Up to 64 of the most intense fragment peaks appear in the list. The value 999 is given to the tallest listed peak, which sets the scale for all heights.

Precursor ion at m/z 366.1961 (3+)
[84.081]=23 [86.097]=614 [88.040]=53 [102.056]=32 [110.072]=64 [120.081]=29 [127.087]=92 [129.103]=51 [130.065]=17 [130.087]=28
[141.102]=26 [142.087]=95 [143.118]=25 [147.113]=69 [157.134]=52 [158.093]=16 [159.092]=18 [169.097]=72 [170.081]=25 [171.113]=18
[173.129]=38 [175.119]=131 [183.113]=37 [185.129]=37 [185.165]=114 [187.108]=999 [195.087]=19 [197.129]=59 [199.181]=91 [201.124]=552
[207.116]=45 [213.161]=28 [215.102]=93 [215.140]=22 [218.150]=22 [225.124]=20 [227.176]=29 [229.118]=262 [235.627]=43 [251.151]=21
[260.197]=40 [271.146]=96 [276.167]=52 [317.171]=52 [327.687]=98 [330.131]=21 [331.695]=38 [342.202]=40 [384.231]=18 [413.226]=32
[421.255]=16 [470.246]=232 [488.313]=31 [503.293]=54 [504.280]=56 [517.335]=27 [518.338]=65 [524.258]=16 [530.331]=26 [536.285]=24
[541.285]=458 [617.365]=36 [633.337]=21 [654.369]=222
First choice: DVDLLAGHTR, 99%
Molecular formula: C46H77N15O16; Theoretical neutral mass: 1095.5673 Da; Matched intensity: 75%; Bonds covered: 8 of 9; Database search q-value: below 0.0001; Protein's organism: Frankia alni; Measured neutral mass: 1095.566 Da
Fragment matches: a2 = 187.108, imm. L/I = 86.097, int. DL-CO = 201.124, y5 = 541.285, int. DL = 229.118, y4 = 470.246, y6 = 654.369, y1 = 175.119, y6²⁺ = 327.687, y5²⁺ = 271.146, b2 = 215.102, int. LL-CO = 199.181, imm. H = 110.072, a1 = 88.040, y2 = 276.167, int. LA-CO = 157.134, y3²⁺ = 207.116, y4²⁺ = 235.627, int. DLL = 342.202, int. LA = 185.129, y3 = 413.226, int. LL = 227.176, b3 = 330.131, int. GH = 195.087, y7²⁺ = 384.231, y5-NH3 = 524.258, y1-NH3 = 158.093

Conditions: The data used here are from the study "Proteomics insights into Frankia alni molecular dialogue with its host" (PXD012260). The origin of the sample is Frankia alni ACN14a. Proteins briefly run into SDS-PAGE, excised as a single band, trypsin-digested; peptides analysed by nanoLC-MS/MS on a Q Exactive HF. Experimental condition: strain: ACN14a. Peptides were generated by digestion with trypsin.